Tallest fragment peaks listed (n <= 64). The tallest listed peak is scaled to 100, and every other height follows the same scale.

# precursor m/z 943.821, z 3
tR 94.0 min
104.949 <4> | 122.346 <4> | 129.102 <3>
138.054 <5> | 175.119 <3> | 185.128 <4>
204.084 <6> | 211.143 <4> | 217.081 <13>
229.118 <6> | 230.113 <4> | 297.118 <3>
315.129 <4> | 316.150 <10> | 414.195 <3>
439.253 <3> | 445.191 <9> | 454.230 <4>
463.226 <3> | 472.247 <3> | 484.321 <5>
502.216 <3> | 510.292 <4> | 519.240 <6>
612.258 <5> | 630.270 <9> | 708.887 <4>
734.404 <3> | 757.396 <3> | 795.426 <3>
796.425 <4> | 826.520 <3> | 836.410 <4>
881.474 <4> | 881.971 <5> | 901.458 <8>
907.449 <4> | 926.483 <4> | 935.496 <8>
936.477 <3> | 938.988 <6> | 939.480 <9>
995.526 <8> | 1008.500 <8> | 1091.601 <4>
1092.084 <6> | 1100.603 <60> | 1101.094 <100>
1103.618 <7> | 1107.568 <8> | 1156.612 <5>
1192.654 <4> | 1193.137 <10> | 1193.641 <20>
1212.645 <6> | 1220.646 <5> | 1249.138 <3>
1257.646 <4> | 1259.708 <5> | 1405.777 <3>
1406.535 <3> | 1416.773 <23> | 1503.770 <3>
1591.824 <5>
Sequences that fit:
- TDVEGQPIIDAVADNVTETTRGTVLSK (probable, 90%)
PTMs: none
Chemical formula: C119H201N33O46
Calculated monoisotopic mass: 2828.4403 Da
From protein: Multifunctional fusion protein (lpxC, A0A412PAC7)
Position in protein: 42-68
Species: Bacteroides intestinalis
Fragment assignments:
1091.601,y10
1192.654,y11
1405.777,y13
1591.824,y15
796.425,y15^2
881.474,y17^2
938.988,y18^2
995.526,y19^2
1100.603,y21^2
1193.137,y23^2
1257.646,y24^2
217.081,b2
316.150,b3
445.191,b4
502.216,b5
630.270,b6
129.102,y1-H2O
1503.770,y14-NH3
1092.084,y21-NH3^2
1249.138,y24-NH3^2
612.258,b6-H2O
935.496,b9-H2O
936.477,b9-NH3
297.118,internal EGQ-H2O
315.129,internal EGQ
414.195,internal VEGQ
439.253,internal PIID
510.292,internal PIIDA
881.971,y17^2 13C
1193.641,y23^2 13C

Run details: Cleaved with trypsin. Spectra from Orbitrap Exploris 480, fragmentation method HCD.